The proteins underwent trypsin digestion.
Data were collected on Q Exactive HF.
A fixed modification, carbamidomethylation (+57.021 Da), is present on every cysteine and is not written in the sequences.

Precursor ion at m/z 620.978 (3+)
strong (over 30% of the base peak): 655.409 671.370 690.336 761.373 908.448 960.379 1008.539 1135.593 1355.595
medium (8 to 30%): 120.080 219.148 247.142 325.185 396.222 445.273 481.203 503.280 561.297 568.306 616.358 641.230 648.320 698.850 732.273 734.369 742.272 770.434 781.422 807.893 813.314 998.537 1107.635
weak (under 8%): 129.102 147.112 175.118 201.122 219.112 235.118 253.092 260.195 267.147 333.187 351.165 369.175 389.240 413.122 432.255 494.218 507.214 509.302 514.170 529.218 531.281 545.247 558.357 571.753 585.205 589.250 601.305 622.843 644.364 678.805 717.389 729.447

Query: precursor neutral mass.
Mass (neutral) 1859.912 Da, computed as (m/z − 1.00728) × 3.

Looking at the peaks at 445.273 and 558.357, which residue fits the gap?
Taking the difference yields 113.084, in agreement with leucine or isoleucine (L/I), residue mass 113.084.

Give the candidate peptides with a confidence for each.
VFFATCHDLDPLNAIK
Match confidence: 0.99
Also possible: none close

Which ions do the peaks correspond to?
- 655.409: y(6)
- 1135.593: y(10)
- 690.336: y(12)-NH3++
- 219.148: a(2)
- 120.080: F immonium
- 998.537: y(9)
- 807.893: y(14)++
- 396.222: int. PLNA
- 568.306: y(10)++
- 698.850: y(12)++
- 648.320: y(11)++
- 247.142: b(2)
- 481.203: int. HDLD
- 325.185: int. PLN
- 770.434: y(7)
- 734.369: y(13)++
- 445.273: y(4)
- 260.195: y(2)
- 147.112: y(1)
- 129.102: y(1)-H2O
- 514.170: int. TCHD
- 558.357: y(5)
- 413.122: int. CHD
- 509.302: int. PLNAI